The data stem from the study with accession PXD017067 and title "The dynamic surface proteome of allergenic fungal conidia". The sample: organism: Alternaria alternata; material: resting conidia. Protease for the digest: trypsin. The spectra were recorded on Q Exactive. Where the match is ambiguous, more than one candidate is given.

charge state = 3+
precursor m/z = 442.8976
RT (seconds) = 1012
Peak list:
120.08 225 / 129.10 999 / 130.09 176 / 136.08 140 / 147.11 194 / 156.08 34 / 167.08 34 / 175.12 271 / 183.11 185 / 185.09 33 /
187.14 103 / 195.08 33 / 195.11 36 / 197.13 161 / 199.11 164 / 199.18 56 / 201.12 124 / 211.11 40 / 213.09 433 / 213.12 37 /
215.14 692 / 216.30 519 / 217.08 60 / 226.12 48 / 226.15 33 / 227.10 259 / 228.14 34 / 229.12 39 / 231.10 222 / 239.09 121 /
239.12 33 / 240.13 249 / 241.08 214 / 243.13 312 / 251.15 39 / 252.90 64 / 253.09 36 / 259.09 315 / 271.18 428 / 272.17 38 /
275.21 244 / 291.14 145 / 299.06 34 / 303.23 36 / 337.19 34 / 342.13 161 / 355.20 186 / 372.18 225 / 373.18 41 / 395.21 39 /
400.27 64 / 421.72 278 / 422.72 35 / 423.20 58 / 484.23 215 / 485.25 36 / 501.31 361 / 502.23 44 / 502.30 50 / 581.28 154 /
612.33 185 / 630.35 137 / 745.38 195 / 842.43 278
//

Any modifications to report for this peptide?
No modifications to list.

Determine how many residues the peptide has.
Residue count: 11.

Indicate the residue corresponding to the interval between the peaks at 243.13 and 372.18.
The spacing comes out at 129.05. That corresponds to glutamate (E), residue mass 129.04.

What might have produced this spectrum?
IEELPDEPEKK
Certainty: very high

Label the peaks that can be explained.
y1-H2O at 129.10, y1-NH3 at 130.09, y1 at 147.11, a2 at 215.14, b2 at 243.13, y4²⁺ at 251.15, y2 at 275.21, internal PEK-H2O at 337.19, internal PDE at 342.13, internal PEK at 355.20, b3 at 372.18, y6²⁺ at 373.18, y7²⁺ at 421.72, b4 at 485.25, y4 at 501.31, y5-H2O at 612.33, y5 at 630.35, y6 at 745.38, y7 at 842.43

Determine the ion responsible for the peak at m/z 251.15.
The ion at m/z 251.15 is y4²⁺, corresponding to the last 4 residues (PEKK), charge 2+.

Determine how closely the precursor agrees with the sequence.
Theoretical m/z = 442.8978, thus error = -0.4 ppm.

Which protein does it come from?
Nascent polypeptide-associated complex subunit alpha (AA0117_g7642, A0A173G6N8, Alternaria alternata), residues 6 to 16.

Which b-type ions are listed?
b2, b3 and b4.